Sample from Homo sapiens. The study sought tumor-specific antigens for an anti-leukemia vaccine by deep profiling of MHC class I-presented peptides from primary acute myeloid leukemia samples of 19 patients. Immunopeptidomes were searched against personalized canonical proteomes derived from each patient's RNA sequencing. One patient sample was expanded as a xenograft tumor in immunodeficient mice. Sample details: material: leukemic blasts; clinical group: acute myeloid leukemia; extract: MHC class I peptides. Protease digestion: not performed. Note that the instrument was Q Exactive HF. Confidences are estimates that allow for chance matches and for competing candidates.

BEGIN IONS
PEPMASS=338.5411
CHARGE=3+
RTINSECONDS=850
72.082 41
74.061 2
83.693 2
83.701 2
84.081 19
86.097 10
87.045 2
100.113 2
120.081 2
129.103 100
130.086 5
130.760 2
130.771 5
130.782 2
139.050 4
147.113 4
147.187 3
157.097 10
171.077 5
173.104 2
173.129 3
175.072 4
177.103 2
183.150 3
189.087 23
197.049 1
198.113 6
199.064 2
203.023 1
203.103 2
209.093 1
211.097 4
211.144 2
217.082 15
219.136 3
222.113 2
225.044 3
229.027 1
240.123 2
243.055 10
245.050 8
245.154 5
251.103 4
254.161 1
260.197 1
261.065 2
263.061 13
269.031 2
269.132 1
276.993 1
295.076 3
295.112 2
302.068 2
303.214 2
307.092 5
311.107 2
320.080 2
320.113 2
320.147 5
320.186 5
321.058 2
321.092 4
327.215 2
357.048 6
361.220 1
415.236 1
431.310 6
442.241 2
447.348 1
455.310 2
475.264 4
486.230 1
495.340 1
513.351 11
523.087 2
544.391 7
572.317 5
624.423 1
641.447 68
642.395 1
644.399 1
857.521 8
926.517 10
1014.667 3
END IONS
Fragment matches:
- y1+ +K, 147.113
- y1++, 74.061
- y2+ +R, 303.214
- y3+ +K, 431.310
- y4+ +L, 544.391
- y5+ +P, 641.447
- y7+ +SE, 857.521
- b2+ +GV, 157.097
- y1-NH3+, 130.086
- y5-NH3+, 624.423
- a2+, 129.103
- int(PL-CO), 183.150
- int(SE-CO), 189.087
- int(PL), 211.144
- int(SE), 217.082
- int(PLKR), 495.340
- V immonium, 72.082
- K-NH3 immonium, 84.081
- L/I immonium, 86.097
Possible peptides:
1) GVSEPLKRK, probability 99%
Molecular formula: C44H80N14O13
Calculated monoisotopic mass: 1012.6029 Da
Precursor mass error: -1.4 ppm
Bond coverage: 6 of 8
From protein: Myeloperoxidase (MPO, P05164)
Protein positions: 646-654
Neutral mass: 1012.601 Da